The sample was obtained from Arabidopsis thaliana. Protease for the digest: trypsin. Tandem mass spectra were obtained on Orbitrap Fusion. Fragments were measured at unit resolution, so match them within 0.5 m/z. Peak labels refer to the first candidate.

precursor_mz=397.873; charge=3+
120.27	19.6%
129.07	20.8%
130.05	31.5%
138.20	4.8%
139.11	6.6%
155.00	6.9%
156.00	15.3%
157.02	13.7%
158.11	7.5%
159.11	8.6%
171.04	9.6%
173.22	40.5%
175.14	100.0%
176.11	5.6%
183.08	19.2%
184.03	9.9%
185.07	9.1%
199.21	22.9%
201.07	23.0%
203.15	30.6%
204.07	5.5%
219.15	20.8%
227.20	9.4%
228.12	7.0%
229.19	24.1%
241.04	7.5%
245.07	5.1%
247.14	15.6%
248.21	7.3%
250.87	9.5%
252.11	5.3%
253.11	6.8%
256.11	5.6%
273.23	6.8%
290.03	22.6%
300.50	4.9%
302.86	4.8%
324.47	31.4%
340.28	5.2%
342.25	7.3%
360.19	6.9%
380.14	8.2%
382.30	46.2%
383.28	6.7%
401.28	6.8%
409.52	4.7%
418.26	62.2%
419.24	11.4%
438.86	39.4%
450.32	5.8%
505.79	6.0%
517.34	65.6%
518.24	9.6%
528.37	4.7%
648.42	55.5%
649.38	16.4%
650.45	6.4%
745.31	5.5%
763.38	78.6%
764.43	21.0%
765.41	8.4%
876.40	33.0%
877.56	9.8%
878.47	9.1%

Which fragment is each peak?
y1 +R at 175.14; y2 +D at 290.03; y3 +K at 418.26; y4 +V at 517.34; y5 +M at 648.42; y5^2+ at 324.47; y6 +D at 763.38; y6^2+ at 382.30; y7 +L at 876.40; y7^2+ at 438.86; b2 +DS at 203.15; y3 13C at 419.24; y4 13C at 518.24; y5 13C at 649.38; y6 13C at 764.43; y7 13C at 877.56

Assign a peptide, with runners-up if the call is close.
DSILDMVKDR - 0.99

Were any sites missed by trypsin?
1 in total, after K8.